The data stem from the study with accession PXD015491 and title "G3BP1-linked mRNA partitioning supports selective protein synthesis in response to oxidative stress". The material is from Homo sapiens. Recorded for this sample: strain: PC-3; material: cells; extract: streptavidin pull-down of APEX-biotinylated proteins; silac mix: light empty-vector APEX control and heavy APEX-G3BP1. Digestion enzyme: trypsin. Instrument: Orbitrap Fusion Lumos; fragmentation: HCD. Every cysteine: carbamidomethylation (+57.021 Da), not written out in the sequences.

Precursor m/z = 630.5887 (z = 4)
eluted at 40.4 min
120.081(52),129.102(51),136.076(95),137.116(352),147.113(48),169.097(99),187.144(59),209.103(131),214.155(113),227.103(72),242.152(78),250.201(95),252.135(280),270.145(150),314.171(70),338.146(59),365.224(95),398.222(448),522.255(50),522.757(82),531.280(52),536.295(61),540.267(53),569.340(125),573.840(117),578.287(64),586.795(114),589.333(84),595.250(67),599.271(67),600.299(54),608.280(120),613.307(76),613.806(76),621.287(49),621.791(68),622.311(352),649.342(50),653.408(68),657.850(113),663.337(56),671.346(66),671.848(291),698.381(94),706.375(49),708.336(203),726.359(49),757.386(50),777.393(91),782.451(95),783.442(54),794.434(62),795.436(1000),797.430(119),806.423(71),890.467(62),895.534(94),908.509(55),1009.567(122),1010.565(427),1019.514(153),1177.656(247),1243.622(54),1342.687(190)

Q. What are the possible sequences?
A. {"AHEEQLK[+8.0142]EAQAVPATLPELEATK[+8.0142]": "very strong"}

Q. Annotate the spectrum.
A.
* 569.34 = y5
* 698.38 = y6 +E
* 795.44 = y7 +P
* 398.22 = y7^2+
* 908.51 = y8 +L
* 1009.57 = y9 +T
* 1177.66 = y11 +PA
* 589.33 = y11^2+
* 209.10 = b2 +AH
* 338.15 = b3 +E
* 595.25 = b5 +EQ
* 708.34 = b6 +L
* 586.80 = b10^2+
* 1243.62 = b11 +A
* 622.31 = b11^2+
* 1342.69 = b12 +V
* 671.85 = b12^2+
* 806.42 = b15^2+ +PAT
* 137.12 = y1-H2O
* 578.29 = b10-NH3^2+
* 613.31 = b11-H2O^2+
* 613.81 = b11-NH3^2+
* 663.34 = b12-NH3^2+
* 169.10 = internal PA
* 214.16 = internal QL-CO
* 227.10 = internal PE
* 242.15 = internal QL
* 250.20 = internal LK[+8.0142]
* 252.14 = internal PAT-H2O
* 270.15 = internal PAT
* 314.17 = internal LEA
* 540.27 = internal PELEA

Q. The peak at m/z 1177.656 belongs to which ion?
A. Peak at m/z 1177.656, assigned y11: the last 11 residues (PATLPELEATK), charge 1+.

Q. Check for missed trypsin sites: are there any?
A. No missed sites.